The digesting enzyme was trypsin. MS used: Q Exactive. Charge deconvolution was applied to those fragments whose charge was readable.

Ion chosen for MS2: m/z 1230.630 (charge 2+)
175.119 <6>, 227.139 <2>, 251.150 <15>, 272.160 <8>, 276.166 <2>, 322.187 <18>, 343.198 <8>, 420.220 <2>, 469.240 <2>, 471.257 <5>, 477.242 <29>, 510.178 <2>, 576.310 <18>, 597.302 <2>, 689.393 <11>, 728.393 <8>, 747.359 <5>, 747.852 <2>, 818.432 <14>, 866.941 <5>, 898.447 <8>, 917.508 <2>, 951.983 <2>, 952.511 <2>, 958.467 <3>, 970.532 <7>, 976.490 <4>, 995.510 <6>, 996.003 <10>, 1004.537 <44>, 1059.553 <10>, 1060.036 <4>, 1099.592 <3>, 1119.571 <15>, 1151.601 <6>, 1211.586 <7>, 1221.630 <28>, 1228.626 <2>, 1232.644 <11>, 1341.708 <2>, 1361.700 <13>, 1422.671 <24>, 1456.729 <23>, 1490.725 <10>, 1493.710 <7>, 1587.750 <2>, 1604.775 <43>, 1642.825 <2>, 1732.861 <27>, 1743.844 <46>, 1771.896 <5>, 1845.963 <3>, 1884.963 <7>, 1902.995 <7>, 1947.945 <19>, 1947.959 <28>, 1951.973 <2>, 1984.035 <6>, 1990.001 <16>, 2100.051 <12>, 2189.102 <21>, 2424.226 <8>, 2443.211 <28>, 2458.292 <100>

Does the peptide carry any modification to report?
Modifications to report: none.

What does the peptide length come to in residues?
Peptide length = 24 residues.

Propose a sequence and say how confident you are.
SALAQSGLKNEEIDSVEIVGGSTR
Reliability: 0.99

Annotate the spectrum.
175.12: y1 +R, 276.17: y2 +T, 420.22: y4 +GS, 477.24: y5 +G, 576.31: y6 +V, 689.39: y7 +I, 818.43: y8 +E, 917.51: y9 +V, 1004.54: y10 +S, 1119.57: y11 +D, 1232.64: y12 +I, 1361.70: y13 +E, 1490.73: y14 +E, 1604.78: y15 +N, 1732.86: y16 +K, 866.94: y16 2+, 1845.96: y17 +L, 1903.00: y18 +G, 951.98: y18 2+, 1990.00: y19 +S, 995.51: y19 2+, 1059.55: y20 2+ +Q, 2189.10: y21 +A, 1151.60: y22 2+ +L, 272.16: b3 +SAL, 343.20: b4 +A, 471.26: b5 +Q, 728.39: b8 +SGL, 970.53: b10 +KN, 1099.59: b11 +E, 1228.63: b12 +E, 1341.71: b13 +I, 1456.73: b14 +D, 1642.83: b16 +SV, 1771.90: b17 +E, 1884.96: b18 +I, 1984.04: b19 +V, 1587.75: y15-NH3, 2100.05: y20-H2O, 597.30: b7-H2O, 952.51: b10-H2O, 1211.59: b12-NH3, 1221.63: parent-H2O 2+

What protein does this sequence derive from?
Uncharacterized protein (NEMVEDRAFT_v1g233881, A7RFJ9), residues 321 to 344.

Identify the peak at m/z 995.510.
The ion y19 2+ gives the peak at m/z 995.510; it corresponds to the last 19 residues (SGLKNEEIDSVEIVGGSTR), charge 2+.

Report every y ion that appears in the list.
y1, y2, y4, y5, y6, y7, y8, y9, y10, y11, y12, y13, y14, y15, y16, y17, y18, y19, y20, y21 and y22.

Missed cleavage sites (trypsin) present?
Missed after K9; count 1.